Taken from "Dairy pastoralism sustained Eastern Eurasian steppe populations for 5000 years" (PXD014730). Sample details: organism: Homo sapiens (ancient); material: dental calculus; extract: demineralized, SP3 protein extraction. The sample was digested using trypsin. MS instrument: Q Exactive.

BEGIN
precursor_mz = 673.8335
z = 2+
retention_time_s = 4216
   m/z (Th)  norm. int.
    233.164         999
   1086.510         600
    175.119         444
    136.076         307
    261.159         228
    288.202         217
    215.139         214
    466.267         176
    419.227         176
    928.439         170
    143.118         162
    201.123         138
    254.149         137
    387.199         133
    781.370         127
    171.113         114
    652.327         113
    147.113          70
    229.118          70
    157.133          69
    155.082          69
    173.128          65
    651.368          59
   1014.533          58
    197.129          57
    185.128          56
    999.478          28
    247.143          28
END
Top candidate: FISAFEADFATK, probability 99%
Modifications: none; Calculated monoisotopic mass: 1345.6554 Da; Error: -2.2 ppm; Explained intensity: 57%; Backbone bonds with an ion: 7 of 11; Observed mass: 1345.652 Da; Order not fixed by the main ion series: F1-I2, A7-D8, F9-T11
Labelled peaks: 147.113 = y1 | 173.128 = int(IS-28) | 201.123 = int(IS) | 233.164 = a2 | 261.159 = b2 | 419.227 = b4 | 466.267 = y4 | 652.327 = y6 | 781.370 = y7 | 928.439 = y8 | 999.478 = y9 | 1086.510 = y10